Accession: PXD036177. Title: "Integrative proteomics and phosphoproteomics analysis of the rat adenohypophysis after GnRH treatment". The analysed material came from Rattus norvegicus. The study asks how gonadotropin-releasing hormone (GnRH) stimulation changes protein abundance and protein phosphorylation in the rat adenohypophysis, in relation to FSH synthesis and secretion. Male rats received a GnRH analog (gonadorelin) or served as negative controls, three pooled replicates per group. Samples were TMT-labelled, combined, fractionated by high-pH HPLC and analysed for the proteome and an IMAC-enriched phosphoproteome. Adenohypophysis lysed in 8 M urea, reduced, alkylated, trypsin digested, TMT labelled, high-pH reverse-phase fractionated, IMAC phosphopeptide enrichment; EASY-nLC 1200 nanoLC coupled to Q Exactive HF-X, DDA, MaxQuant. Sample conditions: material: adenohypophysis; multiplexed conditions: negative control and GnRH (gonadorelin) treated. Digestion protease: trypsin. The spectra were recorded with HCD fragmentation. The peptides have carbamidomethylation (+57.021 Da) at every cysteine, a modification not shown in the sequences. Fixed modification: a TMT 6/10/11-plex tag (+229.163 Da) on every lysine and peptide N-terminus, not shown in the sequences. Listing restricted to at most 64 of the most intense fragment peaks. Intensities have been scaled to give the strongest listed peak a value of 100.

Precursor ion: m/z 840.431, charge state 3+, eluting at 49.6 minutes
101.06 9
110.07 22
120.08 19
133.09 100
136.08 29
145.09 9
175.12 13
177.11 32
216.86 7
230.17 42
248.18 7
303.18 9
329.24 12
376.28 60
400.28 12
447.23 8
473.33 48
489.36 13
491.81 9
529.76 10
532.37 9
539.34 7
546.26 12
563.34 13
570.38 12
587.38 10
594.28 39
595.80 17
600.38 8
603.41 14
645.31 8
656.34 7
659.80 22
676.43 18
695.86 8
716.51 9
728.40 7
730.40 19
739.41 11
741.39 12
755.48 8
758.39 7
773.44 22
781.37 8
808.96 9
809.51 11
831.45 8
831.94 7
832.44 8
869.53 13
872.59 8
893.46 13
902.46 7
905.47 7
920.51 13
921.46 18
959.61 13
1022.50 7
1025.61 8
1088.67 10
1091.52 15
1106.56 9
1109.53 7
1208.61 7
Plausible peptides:
1. TAQEAYESVVEYFGENPK - 99%
Mods: only the fixed ones
Monoisotopic mass: 2518.2633 Da
Explained intensity: 33%
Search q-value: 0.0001
Protein match: Formin-like 1 (Fmnl1, A0A8I5ZYX6)
Organism: Rattus norvegicus
Observed mass: 2518.271 Da
Assignments: 120.08 Imm-F, 136.08 Imm-Y, 230.17 cleaved tag, 376.28 y_1, 473.33 y_2, 587.38 y_3, 656.34 y_9^2, 730.40 b_5, 773.44 y_5, 893.46 b_6, 920.51 y_6, 1022.50 b_7, 1091.52 b_8-H2O, 1109.53 b_8, 1208.61 b_9